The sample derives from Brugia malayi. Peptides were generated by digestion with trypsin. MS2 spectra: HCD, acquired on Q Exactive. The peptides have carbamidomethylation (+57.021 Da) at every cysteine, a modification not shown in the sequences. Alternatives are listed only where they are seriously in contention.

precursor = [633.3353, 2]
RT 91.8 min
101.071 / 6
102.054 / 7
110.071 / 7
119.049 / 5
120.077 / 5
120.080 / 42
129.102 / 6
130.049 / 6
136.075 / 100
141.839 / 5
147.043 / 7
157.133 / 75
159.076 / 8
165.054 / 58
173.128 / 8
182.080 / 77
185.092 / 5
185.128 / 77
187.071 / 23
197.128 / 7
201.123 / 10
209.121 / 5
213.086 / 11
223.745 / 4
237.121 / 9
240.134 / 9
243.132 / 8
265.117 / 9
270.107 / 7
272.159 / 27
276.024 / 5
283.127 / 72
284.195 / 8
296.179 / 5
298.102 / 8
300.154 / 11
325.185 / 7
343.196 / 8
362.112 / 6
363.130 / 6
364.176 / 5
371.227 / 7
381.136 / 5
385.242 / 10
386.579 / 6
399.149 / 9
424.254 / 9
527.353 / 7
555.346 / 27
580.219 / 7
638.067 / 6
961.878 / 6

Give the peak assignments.
immonium E = 102.054, immonium Y = 136.075, a2 = 157.133, int TG = 159.076, int VT-28 = 173.128, y1 = 182.080, b2 = 185.128, int EG = 187.071, int VT = 201.123, int IE = 243.132, y2-18 = 265.117, int TGL = 272.159, y2 = 283.127, b3 = 284.195, int IEG = 300.154, int IVTG = 371.227, b4 = 385.242, b5-18 = 424.254, a6 = 527.353, b6 = 555.346, y5-18 = 580.219

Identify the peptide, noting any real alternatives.
AIVTGLIEGETY - almost certain, 99%

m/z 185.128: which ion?
m/z 185.128 corresponds to b2, i.e. the first 2 residues (AI), charge 1+.

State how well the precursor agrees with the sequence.
From the calculated m/z, 633.3348, an error of +0.8 ppm follows.